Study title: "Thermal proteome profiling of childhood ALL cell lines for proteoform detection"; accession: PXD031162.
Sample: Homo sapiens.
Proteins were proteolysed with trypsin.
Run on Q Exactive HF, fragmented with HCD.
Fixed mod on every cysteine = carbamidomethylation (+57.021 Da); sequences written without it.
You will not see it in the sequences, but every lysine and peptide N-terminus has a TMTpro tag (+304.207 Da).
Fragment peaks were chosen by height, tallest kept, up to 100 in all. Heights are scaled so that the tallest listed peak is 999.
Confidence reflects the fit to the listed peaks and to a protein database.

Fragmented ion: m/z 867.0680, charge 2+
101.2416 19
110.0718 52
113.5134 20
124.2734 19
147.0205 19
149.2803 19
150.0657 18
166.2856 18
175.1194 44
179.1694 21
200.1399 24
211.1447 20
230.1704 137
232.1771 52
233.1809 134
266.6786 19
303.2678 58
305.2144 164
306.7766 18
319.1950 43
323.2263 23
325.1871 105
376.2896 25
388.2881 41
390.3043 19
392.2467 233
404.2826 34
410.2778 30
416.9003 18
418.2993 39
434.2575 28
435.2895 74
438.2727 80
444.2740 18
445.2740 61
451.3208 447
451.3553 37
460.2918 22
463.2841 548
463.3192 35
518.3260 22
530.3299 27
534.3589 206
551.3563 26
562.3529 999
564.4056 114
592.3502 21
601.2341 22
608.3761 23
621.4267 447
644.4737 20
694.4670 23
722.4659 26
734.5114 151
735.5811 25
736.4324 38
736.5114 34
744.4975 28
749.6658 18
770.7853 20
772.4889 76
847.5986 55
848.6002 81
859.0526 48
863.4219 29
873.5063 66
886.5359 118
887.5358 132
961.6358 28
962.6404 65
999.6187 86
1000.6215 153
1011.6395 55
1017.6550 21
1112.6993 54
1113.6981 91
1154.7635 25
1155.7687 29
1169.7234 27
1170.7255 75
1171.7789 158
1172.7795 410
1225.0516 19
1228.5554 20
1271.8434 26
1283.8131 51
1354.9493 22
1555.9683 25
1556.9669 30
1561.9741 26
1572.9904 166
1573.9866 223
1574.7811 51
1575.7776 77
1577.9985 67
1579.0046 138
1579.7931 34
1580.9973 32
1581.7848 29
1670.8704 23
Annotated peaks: 451.3208 is y1, 564.4056 is y2, 621.4267 is y3, 734.5114 is y4, 847.5986 is y5, 961.6358 is y6, 1171.7789 is y8, 392.2467 is b1, 463.2841 is b2, 562.3529 is b3, 772.4889 is b5, 886.5359 is b6, 999.6187 is b7, 1112.6993 is b8, 1169.7234 is b9, 445.2740 is b2-H2O, 435.2895 is a2, 534.3589 is a3, 744.4975 is a5, 211.1447 is internal PL, 325.1871 is internal PLN, 438.2727 is internal PLNL, 551.3563 is internal PLNLI, 608.3761 is internal PLNLIG, 305.2144 is whole tag, 887.5358 is b6 iso1
Possible sequences: {"SAVPLNLIGLK": 0.99}
Chemical formula: C68[13C]14H143N15[15N]4O20
Theoretical neutral mass: 1732.1108 Da
Precursor error: +6.1 ppm
Matched intensity: 55%
Bonds covered: 9 of 10
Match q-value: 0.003
Neutral mass: 1732.121 Da
Cleavage: one end was not made by the enzyme
Residues the ladder does not order: P4-L5